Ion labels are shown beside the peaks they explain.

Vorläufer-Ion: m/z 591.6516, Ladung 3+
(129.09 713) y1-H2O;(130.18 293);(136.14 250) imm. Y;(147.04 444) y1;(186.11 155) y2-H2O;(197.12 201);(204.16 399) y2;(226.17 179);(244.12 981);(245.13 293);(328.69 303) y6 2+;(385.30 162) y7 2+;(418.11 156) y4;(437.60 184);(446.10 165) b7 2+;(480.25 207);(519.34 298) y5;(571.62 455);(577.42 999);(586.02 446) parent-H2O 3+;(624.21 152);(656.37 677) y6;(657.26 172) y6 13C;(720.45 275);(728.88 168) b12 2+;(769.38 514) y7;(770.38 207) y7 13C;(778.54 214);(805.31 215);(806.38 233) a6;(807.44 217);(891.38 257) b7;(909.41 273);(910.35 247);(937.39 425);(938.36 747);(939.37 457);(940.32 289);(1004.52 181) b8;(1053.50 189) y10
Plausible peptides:
* YRNDK(+43.01)NGIIHTTIGK | 0.75
* (+43.01)-YRNDKNGIIHTTIGK | 0.05
The fragments leave the site open.

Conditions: Enzymatic digestion was performed using trypsin. Spectra from Orbitrap Fusion, fragmentation method HCD. Expect fragment mass errors of up to 0.5 m/z.